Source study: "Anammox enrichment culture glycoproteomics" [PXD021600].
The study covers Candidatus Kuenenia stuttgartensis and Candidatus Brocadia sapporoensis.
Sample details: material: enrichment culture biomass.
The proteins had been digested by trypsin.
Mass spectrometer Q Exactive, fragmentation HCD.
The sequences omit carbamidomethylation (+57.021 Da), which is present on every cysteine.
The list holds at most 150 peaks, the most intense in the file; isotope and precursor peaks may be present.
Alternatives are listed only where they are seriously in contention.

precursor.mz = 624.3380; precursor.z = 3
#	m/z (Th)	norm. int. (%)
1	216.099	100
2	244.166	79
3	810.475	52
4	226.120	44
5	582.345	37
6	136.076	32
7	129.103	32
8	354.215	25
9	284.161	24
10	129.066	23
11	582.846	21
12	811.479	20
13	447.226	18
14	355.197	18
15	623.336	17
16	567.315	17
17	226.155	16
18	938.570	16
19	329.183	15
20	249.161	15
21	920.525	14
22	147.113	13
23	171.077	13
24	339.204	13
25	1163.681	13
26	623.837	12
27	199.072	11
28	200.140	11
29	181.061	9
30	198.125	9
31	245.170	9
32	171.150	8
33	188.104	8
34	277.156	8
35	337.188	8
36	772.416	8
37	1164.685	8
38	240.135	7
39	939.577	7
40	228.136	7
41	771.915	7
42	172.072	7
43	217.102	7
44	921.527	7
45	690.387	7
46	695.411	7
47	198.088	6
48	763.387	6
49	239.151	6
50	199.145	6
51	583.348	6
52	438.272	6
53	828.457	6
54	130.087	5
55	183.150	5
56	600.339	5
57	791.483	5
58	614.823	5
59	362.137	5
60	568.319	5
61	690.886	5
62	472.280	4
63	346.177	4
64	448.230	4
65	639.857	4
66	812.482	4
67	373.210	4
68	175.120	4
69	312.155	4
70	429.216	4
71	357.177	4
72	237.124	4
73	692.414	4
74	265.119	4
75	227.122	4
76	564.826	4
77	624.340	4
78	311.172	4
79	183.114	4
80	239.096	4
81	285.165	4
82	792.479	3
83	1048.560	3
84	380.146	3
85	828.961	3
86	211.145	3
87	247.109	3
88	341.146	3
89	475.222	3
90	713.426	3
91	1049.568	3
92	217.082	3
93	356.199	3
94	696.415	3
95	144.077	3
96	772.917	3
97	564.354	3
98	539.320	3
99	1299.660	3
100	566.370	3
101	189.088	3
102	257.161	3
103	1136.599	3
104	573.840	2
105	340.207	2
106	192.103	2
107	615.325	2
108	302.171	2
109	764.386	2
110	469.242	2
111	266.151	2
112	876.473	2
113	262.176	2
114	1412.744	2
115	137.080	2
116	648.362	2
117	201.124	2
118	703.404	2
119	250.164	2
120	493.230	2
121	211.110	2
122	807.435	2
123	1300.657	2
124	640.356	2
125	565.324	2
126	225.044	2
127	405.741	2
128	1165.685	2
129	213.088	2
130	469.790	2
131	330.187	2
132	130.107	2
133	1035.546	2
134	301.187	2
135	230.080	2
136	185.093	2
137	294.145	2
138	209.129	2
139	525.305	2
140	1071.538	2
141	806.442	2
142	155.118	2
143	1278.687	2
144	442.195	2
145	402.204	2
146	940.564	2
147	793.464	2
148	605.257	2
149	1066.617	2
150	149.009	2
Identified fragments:
y1 147.113
y2 244.166
y3 373.210
y4 472.280
y5 600.339
y6 713.426
y7 810.475
y7++ 405.741
y8 938.570
y8++ 469.790
y10 1163.681
y10++ 582.345
y11++ 639.857
y12++ 690.387
y13++ 771.915
y14++ 828.457
b2 216.099
b3 329.183
y1-H2O 129.103
y1-NH3 130.087
y2-H2O 226.155
y3-H2O 355.197
y6-H2O 695.411
y9-NH3++ 525.305
y15-H2O++ 876.473
b2-H2O 198.088
b2-NH3 199.072
b3-H2O 311.172
b3-NH3 312.155
b4-NH3 475.222
a2 188.104
a3 301.187
precursor+++ 624.340
int PI-CO 183.150
int DP-CO 185.093
int TD-CO 189.088
int PQ-CO 198.125
int NL-CO 200.140
int PI 211.145
int DP 213.088
int TD 217.082
int PQ 226.120
int NL 228.136
int YT-CO 237.124
int YT-H2O 247.109
int LY-CO 249.161
int QK 257.161
int YT 265.119
int LY 277.156
int PIQ 339.204
int DPQ 341.146
int PQK 354.215
int QVE 357.177
int YTD-H2O 362.137
int YTD 380.146
int PIQV 438.272
int TDPQ 442.195
int DPQK 469.242
int LYTD 493.230
int PQKPI 564.354
int PIQVE 567.315
int PQKPIQ 692.414
imm(Y) 136.076
y1-H2O 13C 130.107
imm(Y) 13C 137.080
b2 13C 217.102
int PQ 13C 227.122
y2 13C 245.170
int LY-CO 13C 250.164
b3 13C 330.187
int PIQ 13C 340.207
y3-H2O 13C 356.199
int PIQVE 13C 568.319
y10++ 13C 582.846
y10++ 13C2 583.348
y11++ 13C 640.356
y12++ 13C 690.886
y6-H2O 13C 696.415
y13++ 13C 772.416
y13++ 13C2 772.917
y7 13C 811.479
y7 13C2 812.482
y14++ 13C 828.961
y8 13C 939.577
y10 13C 1164.685
y10 13C2 1165.685
Potential peptides: {"TNLYTDPQKPIQVEPK": "99%"}
Explained intensity: 73%
Cleavages seen: 13 of 15
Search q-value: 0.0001
Order not shown by the fragments: T1-N2, P7-Q8